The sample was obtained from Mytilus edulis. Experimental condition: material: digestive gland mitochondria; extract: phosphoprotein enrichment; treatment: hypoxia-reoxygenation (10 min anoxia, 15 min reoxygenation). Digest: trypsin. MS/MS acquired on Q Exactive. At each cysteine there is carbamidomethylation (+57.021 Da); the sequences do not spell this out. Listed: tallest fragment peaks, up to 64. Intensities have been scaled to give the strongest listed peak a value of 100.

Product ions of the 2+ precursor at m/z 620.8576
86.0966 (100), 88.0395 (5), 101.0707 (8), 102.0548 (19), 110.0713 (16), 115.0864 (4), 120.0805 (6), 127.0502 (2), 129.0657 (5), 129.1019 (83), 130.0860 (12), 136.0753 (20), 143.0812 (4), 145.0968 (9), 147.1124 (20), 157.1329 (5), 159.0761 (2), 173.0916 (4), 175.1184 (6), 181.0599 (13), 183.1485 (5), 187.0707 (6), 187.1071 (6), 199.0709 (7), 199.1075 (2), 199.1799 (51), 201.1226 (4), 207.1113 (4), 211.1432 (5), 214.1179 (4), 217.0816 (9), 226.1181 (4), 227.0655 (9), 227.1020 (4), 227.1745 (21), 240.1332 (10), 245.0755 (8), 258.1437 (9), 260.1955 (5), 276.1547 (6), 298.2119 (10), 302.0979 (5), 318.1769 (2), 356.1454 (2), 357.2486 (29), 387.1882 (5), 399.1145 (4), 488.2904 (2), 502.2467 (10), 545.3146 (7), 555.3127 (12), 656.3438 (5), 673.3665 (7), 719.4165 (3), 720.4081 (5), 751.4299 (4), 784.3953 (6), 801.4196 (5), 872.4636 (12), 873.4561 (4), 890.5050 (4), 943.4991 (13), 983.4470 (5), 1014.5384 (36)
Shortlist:
1) LIAAAQQGMPLK (99%)
Mods: none
Molecular formula: C55H97N15O15S
Cleavages seen: 10 of 11
Protein match: REPS (MEDL_37880, A0A8S3ST51)
Taxon: Mytilus edulis
Precursor neutral mass: 1239.701 Da
Peak annotations:
m/z 86.0966: imm L/I
m/z 101.0707: imm Q
m/z 115.0864: internal AA-28
m/z 129.1019: y(1)-18
m/z 130.0860: y(1)-17
m/z 143.0812: internal AA
m/z 147.1124: y(1)
m/z 183.1485: internal PL-28
m/z 199.1799: a(2)
m/z 211.1432: internal PL
m/z 214.1179: internal AAA
m/z 227.1745: b(2)
m/z 260.1955: y(2)
m/z 298.2119: b(3)
m/z 357.2486: y(3)
m/z 488.2904: y(4)
m/z 545.3146: y(5)
m/z 656.3438: y(6)-17
m/z 673.3665: y(6)
m/z 784.3953: y(7)-17
m/z 801.4196: y(7)
m/z 872.4636: y(8)
m/z 943.4991: y(9)
m/z 1014.5384: y(10)